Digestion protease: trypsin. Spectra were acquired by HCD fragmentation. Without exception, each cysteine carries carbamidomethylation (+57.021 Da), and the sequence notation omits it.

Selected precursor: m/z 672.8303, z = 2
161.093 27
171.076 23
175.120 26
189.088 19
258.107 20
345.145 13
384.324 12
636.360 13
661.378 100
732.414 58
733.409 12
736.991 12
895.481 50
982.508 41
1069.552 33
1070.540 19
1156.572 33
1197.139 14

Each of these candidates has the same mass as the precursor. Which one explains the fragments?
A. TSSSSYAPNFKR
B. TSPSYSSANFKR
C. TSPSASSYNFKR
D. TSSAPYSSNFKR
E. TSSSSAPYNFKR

It's A: TSSSSYAPNFKR.

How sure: very strong, 99%
Assignments: {"y5": 661.378, "y6": 732.414, "y7": 895.481, "y8": 982.508, "y10": 1156.572, "y9": 1069.552, "a2": 161.093, "y1": 175.120, "b2-H2O": 171.076, "b3-H2O": 258.107, "b2": 189.088, "b4-H2O": 345.145}